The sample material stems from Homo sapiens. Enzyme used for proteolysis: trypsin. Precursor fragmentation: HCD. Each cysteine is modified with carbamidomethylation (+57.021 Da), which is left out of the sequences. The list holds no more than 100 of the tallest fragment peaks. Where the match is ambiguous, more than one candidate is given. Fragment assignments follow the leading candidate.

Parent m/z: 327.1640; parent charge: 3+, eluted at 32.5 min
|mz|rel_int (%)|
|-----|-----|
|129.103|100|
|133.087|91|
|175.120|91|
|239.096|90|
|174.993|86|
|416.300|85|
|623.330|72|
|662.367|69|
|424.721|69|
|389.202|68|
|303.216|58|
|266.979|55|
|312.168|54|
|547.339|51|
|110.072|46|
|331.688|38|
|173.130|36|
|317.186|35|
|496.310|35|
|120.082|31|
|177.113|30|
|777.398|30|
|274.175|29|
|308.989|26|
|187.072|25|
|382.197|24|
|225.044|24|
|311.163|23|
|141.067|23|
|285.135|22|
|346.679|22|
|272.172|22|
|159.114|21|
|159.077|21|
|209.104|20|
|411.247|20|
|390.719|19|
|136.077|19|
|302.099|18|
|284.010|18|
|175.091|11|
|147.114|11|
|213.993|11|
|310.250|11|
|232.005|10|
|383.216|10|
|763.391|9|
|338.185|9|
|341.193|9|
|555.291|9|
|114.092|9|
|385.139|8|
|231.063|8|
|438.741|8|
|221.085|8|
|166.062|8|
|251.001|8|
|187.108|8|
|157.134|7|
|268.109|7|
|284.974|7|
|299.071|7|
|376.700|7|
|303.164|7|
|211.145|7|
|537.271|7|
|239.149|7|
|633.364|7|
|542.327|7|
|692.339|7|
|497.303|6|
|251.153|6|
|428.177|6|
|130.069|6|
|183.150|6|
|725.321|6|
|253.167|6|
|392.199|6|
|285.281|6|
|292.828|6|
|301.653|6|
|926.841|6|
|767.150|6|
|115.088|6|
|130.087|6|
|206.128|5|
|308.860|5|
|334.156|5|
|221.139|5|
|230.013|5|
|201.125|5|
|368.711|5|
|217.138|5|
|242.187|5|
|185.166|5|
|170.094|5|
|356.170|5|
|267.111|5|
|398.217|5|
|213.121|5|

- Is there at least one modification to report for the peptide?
  No.

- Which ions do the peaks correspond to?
  y(1) +R: 175.120
y(2) +K: 303.216
y(3) +L: 416.300
y(4) +M: 547.339
y(4)(2+): 274.175
y(5) +D: 662.367
y(5)(2+): 331.688
y(6) +D: 777.398
y(6)(2+): 389.202
y(7)(2+) +A: 424.721
a(2): 175.091
internal ADD: 302.099

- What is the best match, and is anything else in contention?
  MADDMLKR - 0.99

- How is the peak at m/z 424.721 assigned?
  The identity of the m/z 424.721 peak is y(7)(2+): the last 7 residues (ADDMLKR), charge 2+.

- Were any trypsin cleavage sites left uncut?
  It contains 1, located after K7.